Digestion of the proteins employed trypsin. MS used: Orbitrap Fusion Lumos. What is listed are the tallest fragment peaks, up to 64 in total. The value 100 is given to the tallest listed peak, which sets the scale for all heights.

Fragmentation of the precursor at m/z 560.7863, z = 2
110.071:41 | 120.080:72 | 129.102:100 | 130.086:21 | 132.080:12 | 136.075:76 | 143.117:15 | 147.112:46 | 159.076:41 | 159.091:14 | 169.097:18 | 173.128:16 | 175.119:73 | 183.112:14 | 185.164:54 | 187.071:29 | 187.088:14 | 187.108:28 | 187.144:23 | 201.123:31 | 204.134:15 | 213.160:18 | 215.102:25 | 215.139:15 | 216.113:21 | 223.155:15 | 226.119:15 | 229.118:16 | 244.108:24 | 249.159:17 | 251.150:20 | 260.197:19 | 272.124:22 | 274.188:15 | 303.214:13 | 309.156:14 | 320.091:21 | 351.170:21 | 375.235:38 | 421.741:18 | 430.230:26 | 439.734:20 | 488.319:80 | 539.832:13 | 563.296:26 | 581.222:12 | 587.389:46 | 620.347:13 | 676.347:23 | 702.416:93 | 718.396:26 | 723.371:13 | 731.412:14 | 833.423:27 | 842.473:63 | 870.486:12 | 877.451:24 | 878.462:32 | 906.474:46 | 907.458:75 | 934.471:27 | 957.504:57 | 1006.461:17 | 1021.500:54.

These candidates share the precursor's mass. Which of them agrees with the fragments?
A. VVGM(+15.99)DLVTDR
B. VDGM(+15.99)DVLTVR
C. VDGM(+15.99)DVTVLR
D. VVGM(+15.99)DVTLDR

VDGM(+15.99)DVLTVR, candidate B.

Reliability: confident
Explained peaks:
| m/z | ion |
|---|---|
| 175.119 | y1 |
| 274.188 | y2 |
| 375.235 | y3 |
| 488.319 | y4 |
| 587.389 | y5 |
| 702.416 | y6 |
| 906.474 | y8 |
| 1021.500 | y9 |
| 215.102 | b2 |
| 272.124 | b3 |
| 842.473 | y8-CH4SO |
| 957.504 | y9-CH4SO |
| 187.108 | a2 |
| 320.091 | int DGM(+15.99) |